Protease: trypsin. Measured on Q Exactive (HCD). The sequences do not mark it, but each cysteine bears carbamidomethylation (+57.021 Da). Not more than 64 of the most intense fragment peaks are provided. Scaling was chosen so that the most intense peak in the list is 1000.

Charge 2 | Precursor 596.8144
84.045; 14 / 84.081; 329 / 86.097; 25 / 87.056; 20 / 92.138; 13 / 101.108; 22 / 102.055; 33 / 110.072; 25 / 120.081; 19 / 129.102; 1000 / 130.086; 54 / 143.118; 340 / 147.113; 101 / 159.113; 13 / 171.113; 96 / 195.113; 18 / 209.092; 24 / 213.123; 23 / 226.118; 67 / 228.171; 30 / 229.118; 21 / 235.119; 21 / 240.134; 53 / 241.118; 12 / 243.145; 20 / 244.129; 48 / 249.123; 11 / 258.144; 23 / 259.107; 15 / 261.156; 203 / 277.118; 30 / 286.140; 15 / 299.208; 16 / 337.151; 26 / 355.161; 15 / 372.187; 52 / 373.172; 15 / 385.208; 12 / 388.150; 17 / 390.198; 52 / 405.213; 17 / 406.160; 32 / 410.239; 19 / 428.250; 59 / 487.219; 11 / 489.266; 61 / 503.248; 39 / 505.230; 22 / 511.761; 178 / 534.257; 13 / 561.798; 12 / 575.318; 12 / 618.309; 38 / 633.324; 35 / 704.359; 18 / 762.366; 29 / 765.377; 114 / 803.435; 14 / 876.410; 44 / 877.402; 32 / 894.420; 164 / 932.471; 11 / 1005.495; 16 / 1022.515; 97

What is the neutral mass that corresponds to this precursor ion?
First m/z − 1.00728, then × 2: 1191.614 Da.

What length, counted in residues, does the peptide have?
The peptide has 10 residues.

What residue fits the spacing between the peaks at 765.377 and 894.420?
Gap: 129.043 | Match: glutamate (E) | Residue mass: 129.043

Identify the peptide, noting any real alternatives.
AVKEFEVENK - firm, 99%

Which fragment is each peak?
147.11	y_1 +K
261.16	y_2 +N
390.20	y_3 +E
489.27	y_4 +V
618.31	y_5 +E
765.38	y_6 +F
894.42	y_7 +E
1022.52	y_8 +K
511.76	y_8(2+)
171.11	b_2 +AV
299.21	b_3 +K
428.25	b_4 +E
575.32	b_5 +F
704.36	b_6 +E
803.44	b_7 +V
932.47	b_8 +E
129.10	y_1-H2O
130.09	y_1-NH3
243.15	y_2-H2O
244.13	y_2-NH3
372.19	y_3-H2O
373.17	y_3-NH3
876.41	y_7-H2O
1005.50	y_8-NH3
503.25	y_8-NH3(2+)
410.24	b_4-H2O
143.12	a_2
228.17	internal VK
229.12	internal EV
240.13	internal KE-H2O
249.12	internal EF-CO
258.14	internal KE
259.11	internal EF-H2O
277.12	internal EF
388.15	internal EFE-H2O
405.21	internal KEF
406.16	internal EFE
505.23	internal EFEV
534.26	internal KEFE
84.05	imm E-H2O
84.08	imm K-NH3
87.06	imm N
101.11	imm K
102.06	imm E
120.08	imm F

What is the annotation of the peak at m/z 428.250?
The ion at m/z 428.250 is b_4, corresponding to the first 4 residues (AVKE), charge 1+.

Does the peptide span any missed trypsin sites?
Cleavage did not occur after K3; the total is 1.